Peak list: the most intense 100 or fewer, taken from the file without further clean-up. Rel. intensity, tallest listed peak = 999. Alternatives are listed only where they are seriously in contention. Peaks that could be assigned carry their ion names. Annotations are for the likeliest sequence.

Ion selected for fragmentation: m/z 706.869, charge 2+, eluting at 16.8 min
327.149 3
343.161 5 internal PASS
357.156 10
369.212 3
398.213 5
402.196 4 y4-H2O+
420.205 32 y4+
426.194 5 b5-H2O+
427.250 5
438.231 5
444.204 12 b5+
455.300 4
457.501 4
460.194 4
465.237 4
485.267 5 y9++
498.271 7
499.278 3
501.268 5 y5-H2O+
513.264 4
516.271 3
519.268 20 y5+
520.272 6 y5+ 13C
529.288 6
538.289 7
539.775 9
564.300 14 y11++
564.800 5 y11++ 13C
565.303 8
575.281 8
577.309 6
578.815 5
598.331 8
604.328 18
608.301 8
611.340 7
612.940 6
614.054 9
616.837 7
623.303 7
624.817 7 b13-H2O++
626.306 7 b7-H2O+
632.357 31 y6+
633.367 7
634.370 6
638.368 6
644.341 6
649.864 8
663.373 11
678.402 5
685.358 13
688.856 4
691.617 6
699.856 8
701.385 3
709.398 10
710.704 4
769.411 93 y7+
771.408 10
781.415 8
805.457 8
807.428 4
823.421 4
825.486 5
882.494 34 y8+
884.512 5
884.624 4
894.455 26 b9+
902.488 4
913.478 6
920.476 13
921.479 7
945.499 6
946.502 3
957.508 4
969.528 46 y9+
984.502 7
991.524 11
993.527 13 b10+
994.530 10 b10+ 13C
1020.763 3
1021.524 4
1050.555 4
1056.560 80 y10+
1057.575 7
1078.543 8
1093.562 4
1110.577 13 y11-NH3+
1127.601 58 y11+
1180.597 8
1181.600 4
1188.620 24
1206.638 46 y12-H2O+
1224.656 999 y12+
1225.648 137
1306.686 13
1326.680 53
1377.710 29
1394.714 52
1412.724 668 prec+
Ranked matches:
1. STPASSIHLVDASK - 0.99
Formula: C60H101N17O22
Intensity explained: 75%
Taxon: Periconia digitata
Precursor neutral mass: 1411.723 Da
Order taken from the database: S1-T2, D11-K14

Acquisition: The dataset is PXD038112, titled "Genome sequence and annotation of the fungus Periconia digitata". The sample originates from Periconia digitata. The sample: strain: Y3 (CNCM I-4278); material: mycelium. Proteolytic enzyme: trypsin. The instrument in this experiment was timsTOF Pro.